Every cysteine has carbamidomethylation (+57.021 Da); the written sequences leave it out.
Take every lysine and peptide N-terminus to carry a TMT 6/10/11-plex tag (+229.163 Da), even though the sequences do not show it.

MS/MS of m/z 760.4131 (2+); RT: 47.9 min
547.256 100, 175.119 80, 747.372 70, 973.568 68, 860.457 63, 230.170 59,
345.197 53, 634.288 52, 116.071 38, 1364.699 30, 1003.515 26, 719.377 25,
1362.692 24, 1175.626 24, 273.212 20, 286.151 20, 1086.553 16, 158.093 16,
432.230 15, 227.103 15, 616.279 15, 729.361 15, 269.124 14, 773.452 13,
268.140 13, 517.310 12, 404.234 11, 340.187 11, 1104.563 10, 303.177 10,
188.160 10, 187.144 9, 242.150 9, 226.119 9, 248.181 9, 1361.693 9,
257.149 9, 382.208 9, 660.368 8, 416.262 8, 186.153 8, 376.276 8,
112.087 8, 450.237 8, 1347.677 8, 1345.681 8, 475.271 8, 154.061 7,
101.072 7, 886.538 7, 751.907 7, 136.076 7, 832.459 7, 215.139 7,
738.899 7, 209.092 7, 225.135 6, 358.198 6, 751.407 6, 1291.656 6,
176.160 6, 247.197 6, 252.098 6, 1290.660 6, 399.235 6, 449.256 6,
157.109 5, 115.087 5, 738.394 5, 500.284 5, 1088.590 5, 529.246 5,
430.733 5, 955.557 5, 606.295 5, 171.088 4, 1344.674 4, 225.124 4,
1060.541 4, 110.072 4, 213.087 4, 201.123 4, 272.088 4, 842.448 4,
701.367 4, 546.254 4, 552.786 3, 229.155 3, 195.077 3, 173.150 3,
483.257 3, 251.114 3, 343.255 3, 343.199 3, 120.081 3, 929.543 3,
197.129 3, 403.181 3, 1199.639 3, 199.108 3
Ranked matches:
#1 DSDSILE[+14.0157]TLQR (0.90)
PTMs: methylation on E7 | Elemental formula: C61[13C]4H111N16[15N]O24 | Error: +1.6 ppm | Explained intensity: 70% | Backbone bonds with an ion: 10 of 10 | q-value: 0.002 | Protein: NADH dehydrogenase [ubiquinone] flavoprotein 2, mitochondrial (Ndufv2, Q9D6J6) | Protein positions: 143-153 | Organism: Mus musculus
Peak annotations:
175.119 y1
303.177 y2
416.262 y3
517.310 y4
660.368 y5
773.452 y6
886.538 y7
973.568 y8
1088.590 y9
1175.626 y10
345.197 b1
432.230 b2
547.256 b3
634.288 b4
747.372 b5
860.457 b6
1003.515 b7
1104.563 b8
157.109 y1-18
158.093 y1-17
286.151 y2-17
399.235 y3-17
500.284 y4-17
955.557 y8-18
529.246 b3-18
616.279 b4-18
729.361 b5-18
842.448 b6-18
1086.553 b8-18
1199.639 b9-18
404.234 a2
606.295 a4
719.377 a5
832.459 a6
751.407 prec-18^2+
187.144 int(TL-28)
197.129 int(TL-18)
201.123 int(SI)
215.139 int(TL)
229.155 int(LE[+14.0157]-28)
242.150 int(LQ)
257.149 int(LE[+14.0157])
340.187 int(LE[+14.0157]T-18)
343.199 int(TLQ)
358.198 int(LE[+14.0157]T)
403.181 int(SDSI)
101.072 Q immonium
112.087 R-17 immonium
230.170 whole tag
751.907 prec-18^2+ isotope

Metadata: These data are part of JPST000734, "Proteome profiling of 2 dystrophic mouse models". This one is from Mus musculus. Conditions of this sample: strain: C57BL/6 background; material: tibialis anterior muscle; health: mixed: healthy and Duchenne muscular dystrophy models; time: 80 weeks of age; multiplexed genotypes: wild type, mdx, mdx52 (3 mice each); fraction: IEF fraction 19. Digestion: trypsin. The mass spectrometer used was Q Exactive, with HCD as the fragmentation method.